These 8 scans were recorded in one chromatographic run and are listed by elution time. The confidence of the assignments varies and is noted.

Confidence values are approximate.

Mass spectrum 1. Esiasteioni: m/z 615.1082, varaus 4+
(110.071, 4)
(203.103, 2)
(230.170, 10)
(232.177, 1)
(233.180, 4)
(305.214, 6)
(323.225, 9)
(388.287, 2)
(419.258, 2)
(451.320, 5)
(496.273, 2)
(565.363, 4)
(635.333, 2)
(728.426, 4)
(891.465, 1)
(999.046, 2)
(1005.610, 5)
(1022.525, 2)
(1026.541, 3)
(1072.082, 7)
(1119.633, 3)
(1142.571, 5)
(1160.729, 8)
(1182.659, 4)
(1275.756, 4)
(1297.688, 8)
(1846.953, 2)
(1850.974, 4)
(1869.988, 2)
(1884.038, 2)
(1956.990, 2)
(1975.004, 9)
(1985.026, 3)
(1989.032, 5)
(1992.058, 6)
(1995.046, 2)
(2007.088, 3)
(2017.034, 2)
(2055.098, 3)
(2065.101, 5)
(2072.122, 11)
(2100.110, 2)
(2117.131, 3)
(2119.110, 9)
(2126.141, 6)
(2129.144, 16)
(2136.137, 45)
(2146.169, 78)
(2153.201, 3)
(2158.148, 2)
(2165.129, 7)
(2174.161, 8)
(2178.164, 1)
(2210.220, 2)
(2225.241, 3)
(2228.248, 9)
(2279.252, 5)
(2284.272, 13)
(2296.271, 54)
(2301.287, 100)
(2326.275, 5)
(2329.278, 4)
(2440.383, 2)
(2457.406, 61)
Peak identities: y(1) +K(tmtpro) 451.320 | y(2) +N 565.363 | y(3) +Y 728.426 | y(4) +K(tmtpro) 1160.729 | y(5) +D 1275.756 | b(1) +(tmtpro)-N 419.258 | b(3) +SE 635.333 | b(5) +K(tmtpro)D 1182.659 | b(6) +D 1297.688 | b(9) +K(tmtpro)YN 2007.088 | parent 2457.406 | tag ion 305.214
Top candidate: (tmtpro)-NSEK(tmtpro)DDK(tmtpro)YNK(tmtpro)
Match confidence: fairly confident, 90%
Precursor error: +0.8 ppm
Bond coverage: 7 of 9
Organism: Rattus norvegicus
Neutral mass: 2456.404 Da

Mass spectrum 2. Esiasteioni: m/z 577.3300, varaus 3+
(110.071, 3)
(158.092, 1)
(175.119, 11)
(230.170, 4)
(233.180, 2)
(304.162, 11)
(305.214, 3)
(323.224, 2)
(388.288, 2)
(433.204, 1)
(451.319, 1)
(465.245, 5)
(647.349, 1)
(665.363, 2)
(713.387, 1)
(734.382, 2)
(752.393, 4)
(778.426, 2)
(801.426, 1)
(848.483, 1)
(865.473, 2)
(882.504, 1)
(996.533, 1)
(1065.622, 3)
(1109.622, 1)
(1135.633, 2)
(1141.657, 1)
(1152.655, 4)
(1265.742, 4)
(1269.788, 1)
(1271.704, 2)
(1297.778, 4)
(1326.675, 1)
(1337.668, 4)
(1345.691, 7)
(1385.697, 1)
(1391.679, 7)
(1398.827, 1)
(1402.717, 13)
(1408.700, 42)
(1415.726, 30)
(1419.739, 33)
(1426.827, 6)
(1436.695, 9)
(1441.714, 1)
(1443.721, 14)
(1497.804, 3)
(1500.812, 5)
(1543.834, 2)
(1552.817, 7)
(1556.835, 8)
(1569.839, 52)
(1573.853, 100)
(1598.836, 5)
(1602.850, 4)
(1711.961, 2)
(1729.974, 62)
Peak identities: y(1) +R 175.119 | y(2) +E 304.162 | y(3) +E 433.204 | y(6) +SLK(tmtpro) 1065.622 | y(7) +S 1152.655 | y(8) +L 1265.742 | b(1) +(tmtpro)-C(cam) 465.245 | b(3) +LS 665.363 | b(4) +S 752.393 | b(5) +L 865.473 | b(6) +K(tmtpro) 1297.778 | b(7) +E 1426.827 | y(1)-17 158.092 | y(4)-17 848.483 | y(7)-17 1135.633 | b(3)-18 647.349 | b(4)-18 734.382 | a(6) 1269.788 | a(7) 1398.827 | parent 1729.974 | tag ion 305.214
Top candidate: (tmtpro)-C(cam)LSSLK(tmtpro)EER
Match confidence: fairly confident, 90%
Precursor error: -0.5 ppm
Bond coverage: 8 of 8
Neutral mass: 1728.968 Da

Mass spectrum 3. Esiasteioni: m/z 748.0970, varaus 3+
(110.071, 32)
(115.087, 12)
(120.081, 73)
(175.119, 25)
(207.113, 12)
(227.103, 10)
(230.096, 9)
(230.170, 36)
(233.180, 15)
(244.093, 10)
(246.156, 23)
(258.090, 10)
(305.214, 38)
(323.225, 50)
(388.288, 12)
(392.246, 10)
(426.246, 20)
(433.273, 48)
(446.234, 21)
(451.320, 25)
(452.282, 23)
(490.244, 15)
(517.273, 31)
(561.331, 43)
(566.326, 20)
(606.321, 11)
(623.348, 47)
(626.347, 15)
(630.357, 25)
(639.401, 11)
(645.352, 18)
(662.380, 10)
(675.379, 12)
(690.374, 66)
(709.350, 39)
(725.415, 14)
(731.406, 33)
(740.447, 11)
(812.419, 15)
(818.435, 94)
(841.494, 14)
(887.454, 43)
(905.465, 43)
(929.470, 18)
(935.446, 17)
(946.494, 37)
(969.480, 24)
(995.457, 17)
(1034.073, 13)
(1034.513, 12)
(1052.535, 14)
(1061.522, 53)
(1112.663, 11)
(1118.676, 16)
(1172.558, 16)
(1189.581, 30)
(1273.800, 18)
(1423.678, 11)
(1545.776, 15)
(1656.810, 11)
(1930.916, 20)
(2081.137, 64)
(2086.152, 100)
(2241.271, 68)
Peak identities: y(1) +K(tmtpro) 451.320 | y(3) +TS 639.401 | y(4) +T 740.447 | y(5) +T 841.494 | y(6) +K(tmtpro) 1273.800 | b(1) +(tmtpro)-S 392.246 | b(3) +SF 626.347 | b(4) +V 725.415 | b(6) +ED 969.480 | F immonium 120.081 | tag ion 305.214
Top candidate: (tmtpro)-SSFVEDK(tmtpro)TTTSK(tmtpro)
Match confidence: fairly confident, 90%
Precursor error: +0.8 ppm
Bond coverage: 8 of 11
Neutral mass: 2241.269 Da
Probable co-eluting peptide: (tmtpro)-QQEQSFQDQSTLAAEAR, charge 3, m/z 747.71; its peaks: y(1) 175.119 | y(2) 246.156 | y(4) 446.234 | y(5) 517.273 | b(2) 561.331 | y(6) 630.357 | b(3) 690.374 | y(7) 731.406 | b(4) 818.435 | b(5) 905.465 | y(9) 946.494 | b(6) 1052.535 | y(10) 1061.522 | y(11) 1189.581 | b(9) 1423.678

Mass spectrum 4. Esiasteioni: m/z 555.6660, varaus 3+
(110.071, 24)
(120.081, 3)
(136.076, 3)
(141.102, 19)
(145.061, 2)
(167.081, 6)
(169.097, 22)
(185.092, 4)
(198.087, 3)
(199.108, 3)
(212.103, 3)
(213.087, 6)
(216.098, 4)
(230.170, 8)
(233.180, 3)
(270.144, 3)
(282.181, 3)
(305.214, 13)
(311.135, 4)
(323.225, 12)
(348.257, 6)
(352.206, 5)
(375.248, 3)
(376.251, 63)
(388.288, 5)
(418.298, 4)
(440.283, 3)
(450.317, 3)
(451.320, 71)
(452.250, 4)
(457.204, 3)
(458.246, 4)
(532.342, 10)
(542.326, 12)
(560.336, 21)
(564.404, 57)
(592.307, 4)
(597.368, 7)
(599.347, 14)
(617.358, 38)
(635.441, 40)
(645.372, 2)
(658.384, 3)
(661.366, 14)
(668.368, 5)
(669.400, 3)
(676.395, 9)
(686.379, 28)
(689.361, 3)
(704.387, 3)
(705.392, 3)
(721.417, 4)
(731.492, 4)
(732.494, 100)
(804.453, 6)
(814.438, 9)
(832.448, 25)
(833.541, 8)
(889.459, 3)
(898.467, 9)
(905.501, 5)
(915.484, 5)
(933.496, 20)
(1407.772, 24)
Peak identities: y(1) +K(tmtpro) 451.320 | y(2) +L 564.404 | y(3) +A 635.441 | y(4) +P 732.494 | y(5) +T 833.541 | y(10)(2+) 645.372 | b(1) +(tmtpro)-A 376.251 | b(3) +PS 560.336 | b(4) +G 617.358 | b(5) +S 704.387 | b(6) +Q 832.448 | b(7) +T 933.496 | b(3)-18 542.326 | b(4)-18 599.347 | b(5)-18 686.379 | b(6)-18 814.438 | b(7)-18 915.484 | a(1) 348.257 | a(3) 532.342 | a(5) 676.395 | a(6) 804.453 | a(7) 905.501 | PA-28 internal 141.102 | SG internal 145.061 | PS-18 internal 167.081 | PA internal 169.097 | PS internal 185.092 | SQ-18 internal 198.087 | TP internal 199.108 | SQ internal 216.098 | TPA internal 270.144 | PAL internal 282.181 | PSGSQ internal 457.204 | tag ion 305.214
Top candidate: (tmtpro)-APSGSQTPALK(tmtpro)
Match confidence: confident, 99%
Precursor error: +0.5 ppm
Bond coverage: 9 of 10
Organism: Rattus norvegicus
Neutral mass: 1663.976 Da

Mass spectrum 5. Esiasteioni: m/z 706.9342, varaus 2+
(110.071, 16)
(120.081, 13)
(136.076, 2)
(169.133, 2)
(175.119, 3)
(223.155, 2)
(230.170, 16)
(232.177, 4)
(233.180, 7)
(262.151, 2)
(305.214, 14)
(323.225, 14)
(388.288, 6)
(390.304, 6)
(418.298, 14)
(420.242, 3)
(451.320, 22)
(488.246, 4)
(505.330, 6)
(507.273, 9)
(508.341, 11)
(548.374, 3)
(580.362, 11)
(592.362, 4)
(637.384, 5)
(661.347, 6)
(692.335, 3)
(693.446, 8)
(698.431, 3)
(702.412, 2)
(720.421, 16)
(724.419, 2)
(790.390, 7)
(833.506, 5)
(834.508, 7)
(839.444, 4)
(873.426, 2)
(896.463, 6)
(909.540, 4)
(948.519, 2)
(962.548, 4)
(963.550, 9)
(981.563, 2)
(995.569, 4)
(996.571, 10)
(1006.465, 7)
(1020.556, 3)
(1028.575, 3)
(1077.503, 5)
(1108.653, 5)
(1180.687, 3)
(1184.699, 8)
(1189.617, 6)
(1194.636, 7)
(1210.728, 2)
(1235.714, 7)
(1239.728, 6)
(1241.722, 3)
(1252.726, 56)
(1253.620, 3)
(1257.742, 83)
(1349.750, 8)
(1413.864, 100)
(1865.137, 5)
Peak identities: y(1) +K(tmtpro) 451.320 | y(2) +E 580.362 | y(3) +I 693.446 | y(6) +SSQ 995.569 | b(1) +(tmtpro)-L 418.298 | b(2) +S 505.330 | b(3) +S 592.362 | b(4) +Q 720.421 | b(5) +I 833.506 | b(6) +E 962.548 | b(4)-18 702.412 | a(1) 390.304 | tag ion 305.214
Top candidate: (tmtpro)-LSSQIEK(tmtpro)
Match confidence: confident, 99%
Precursor error: +0.5 ppm
Bond coverage: 6 of 6
Organism: Rattus norvegicus
Neutral mass: 1411.854 Da

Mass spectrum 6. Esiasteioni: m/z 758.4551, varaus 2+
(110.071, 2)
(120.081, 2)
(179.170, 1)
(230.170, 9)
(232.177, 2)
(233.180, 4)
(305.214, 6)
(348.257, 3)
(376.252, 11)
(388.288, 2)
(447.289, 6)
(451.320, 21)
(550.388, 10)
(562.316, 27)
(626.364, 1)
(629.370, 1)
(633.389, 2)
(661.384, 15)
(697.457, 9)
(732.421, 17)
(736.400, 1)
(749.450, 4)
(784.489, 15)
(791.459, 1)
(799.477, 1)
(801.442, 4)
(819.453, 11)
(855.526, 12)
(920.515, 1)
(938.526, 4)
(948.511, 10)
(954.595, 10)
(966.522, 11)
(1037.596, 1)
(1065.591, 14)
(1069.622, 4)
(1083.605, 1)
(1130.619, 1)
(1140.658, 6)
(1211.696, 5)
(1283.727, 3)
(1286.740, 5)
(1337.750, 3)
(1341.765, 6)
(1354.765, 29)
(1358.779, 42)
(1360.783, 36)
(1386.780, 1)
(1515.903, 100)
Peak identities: y(1) +K(tmtpro) 451.320 | y(2) +V 550.388 | y(3) +F 697.457 | y(4) +S 784.489 | y(5) +A 855.526 | y(6) +V 954.595 | y(7) +D 1069.622 | y(8) +A 1140.658 | b(1) +(tmtpro)-A 376.252 | b(2) +A 447.289 | b(3) +D 562.316 | b(4) +V 661.384 | b(5) +A 732.421 | b(6) +S 819.453 | b(7) +F 966.522 | b(8) +V 1065.591 | b(6)-18 801.442 | b(7)-18 948.511 | a(1) 348.257 | a(4) 633.389 | a(6) 791.459 | a(7) 938.526 | a(8) 1037.596 | parent-18(2+) 749.450 | parent 1515.903 | F immonium 120.081 | tag ion 305.214
Top candidate: (tmtpro)-AADVASFVK(tmtpro)
Match confidence: confident, 99%
Precursor error: +0.2 ppm
Bond coverage: 8 of 8
Organism: Rattus norvegicus
Neutral mass: 1514.896 Da

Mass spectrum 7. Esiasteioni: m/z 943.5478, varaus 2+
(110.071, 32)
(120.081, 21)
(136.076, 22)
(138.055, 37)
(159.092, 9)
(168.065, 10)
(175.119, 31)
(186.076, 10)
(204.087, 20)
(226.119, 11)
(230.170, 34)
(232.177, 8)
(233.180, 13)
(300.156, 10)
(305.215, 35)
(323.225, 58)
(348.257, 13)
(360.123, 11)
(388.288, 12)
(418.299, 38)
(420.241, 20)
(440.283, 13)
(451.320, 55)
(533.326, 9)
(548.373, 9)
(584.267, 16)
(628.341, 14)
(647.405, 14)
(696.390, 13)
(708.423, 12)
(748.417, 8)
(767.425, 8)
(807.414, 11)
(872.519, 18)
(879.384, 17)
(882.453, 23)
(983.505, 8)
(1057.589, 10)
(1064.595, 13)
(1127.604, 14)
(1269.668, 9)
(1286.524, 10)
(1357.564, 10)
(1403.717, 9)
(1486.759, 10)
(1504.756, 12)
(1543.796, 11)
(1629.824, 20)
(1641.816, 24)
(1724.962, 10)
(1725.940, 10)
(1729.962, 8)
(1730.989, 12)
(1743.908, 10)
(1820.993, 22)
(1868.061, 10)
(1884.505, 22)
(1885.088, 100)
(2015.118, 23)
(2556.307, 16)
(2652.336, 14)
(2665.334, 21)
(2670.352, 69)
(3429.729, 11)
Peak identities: y(1) +K(tmtpro) 451.320 | y(3) +QE 708.423 | b(4) 748.417 | F immonium 120.081 | tag ion 305.215
Top candidate: (tmtpro)-NLSEFGLIQEK(tmtpro)
Match confidence: tentative, 55%
Lower-ranked matches: (tmtpro)-LNSEFGLIQEK(tmtpro) - doubtful, 5%
The peaks leave doubt about the order of one residue pair.
Neutral mass: 1885.081 Da

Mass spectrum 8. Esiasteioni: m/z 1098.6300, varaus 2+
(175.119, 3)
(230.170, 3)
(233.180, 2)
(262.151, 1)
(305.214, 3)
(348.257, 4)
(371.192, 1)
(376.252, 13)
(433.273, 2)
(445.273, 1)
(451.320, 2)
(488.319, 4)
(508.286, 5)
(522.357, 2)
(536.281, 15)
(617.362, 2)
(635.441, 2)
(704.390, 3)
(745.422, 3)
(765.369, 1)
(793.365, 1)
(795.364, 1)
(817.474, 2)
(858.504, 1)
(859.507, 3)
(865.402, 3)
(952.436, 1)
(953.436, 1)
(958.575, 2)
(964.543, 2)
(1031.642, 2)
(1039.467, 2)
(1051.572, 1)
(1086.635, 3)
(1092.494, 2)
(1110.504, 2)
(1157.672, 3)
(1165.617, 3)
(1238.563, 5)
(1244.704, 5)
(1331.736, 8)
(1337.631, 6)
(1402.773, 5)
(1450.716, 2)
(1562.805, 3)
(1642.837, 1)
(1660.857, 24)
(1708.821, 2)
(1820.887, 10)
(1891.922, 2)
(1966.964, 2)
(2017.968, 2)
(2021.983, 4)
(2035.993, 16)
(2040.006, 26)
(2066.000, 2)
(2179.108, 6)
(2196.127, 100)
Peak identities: y(1) +K(tmtpro) 451.320 | y(2) +A 522.357 | y(3) +L 635.441 | y(7) 1031.642 | b(1) +(tmtpro)-Q 433.273 | b(4) +VGD 704.390 | b(5) +I 817.474 | b(6) +F 964.543 | b(7) +S 1051.572 | b(8) +N 1165.617 | tag ion 305.214
Top candidate: (tmtpro)-QVGDIFSNPEAVLAK(tmtpro)
Match confidence: fairly confident, 90%
Precursor error: +0.3 ppm
Bond coverage: 9 of 14
Organism: Rattus norvegicus
Neutral mass: 2195.245 Da

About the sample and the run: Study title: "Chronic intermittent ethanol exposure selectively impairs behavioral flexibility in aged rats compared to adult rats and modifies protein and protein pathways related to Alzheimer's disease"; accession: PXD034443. Taxonomy: Rattus norvegicus. Experimental condition: material: hippocampus; time: young adult (8 weeks old at start); tmt mix: ethanol gavage and water gavage rats; fraction: 7. The proteins underwent trypsin digestion. Measured on Q Exactive HF.